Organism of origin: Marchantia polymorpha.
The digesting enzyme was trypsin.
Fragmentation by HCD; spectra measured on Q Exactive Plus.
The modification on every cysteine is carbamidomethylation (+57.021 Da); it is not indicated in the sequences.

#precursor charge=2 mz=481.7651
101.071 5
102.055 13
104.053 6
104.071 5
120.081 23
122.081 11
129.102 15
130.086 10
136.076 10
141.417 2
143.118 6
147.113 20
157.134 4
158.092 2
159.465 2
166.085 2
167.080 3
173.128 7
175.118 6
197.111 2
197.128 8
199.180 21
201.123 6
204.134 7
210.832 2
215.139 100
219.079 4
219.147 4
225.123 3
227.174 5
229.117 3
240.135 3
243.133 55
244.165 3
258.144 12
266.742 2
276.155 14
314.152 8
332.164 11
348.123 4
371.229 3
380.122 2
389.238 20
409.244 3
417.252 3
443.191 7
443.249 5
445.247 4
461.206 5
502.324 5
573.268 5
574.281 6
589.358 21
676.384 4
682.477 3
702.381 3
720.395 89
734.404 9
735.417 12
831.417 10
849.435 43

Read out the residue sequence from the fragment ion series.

The precursor, m/z 481.7651 with charge state 2+, has neutral mass 961.516 Da.

y ions, from the C-terminus, starting at water plus a proton (19.018):
y1 147.113: +128.095 = K
y2 276.155: +129.042 = E
y3 389.238: +113.083 = L/I
y4 502.324: +113.086 = L/I
y5 589.358: +87.034 = S
y6 720.395: +131.037 = M
y7 849.435: +129.040 = E
Remaining mass between the last y ion and MH+: 113.09 = L/I

The b series goes from the N-terminus, and its starting value is a proton (1.007):
b2 243.133: +242.126 = perhaps E + L/I, or K + N (order unknown)
b4 461.206: +218.073 = perhaps A + M(+15.99), or M + S (order unknown)

Calculated mass 961.515 Da; matched peptide LEMSILEK. These steps cannot tell L from I.

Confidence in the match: 0.99
Peak identities: Imm-E at 102.055, Imm-M at 104.053, y(1)-H2O at 129.102, y(1)-NH3 at 130.086, y(1) at 147.113, int(SI-CO) at 173.128, int(IL-CO) at 199.180, int(SI) at 201.123, a(2) at 215.139, int(MS) at 219.079, b(2)-H2O at 225.123, int(IL) at 227.174, b(2) at 243.133, y(2)-H2O at 258.144, y(2) at 276.155, int(MSI-H2O) at 314.152, int(MSI) at 332.164, int(EMS) at 348.123, y(3)-H2O at 371.229, y(3) at 389.238, b(4)-H2O at 443.191, int(SILE) at 443.249, int(MSIL) at 445.247, b(4) at 461.206, y(4) at 502.324, y(5) at 589.358, y(6)-H2O at 702.381, y(6) at 720.395, y(7)-H2O at 831.417, y(7) at 849.435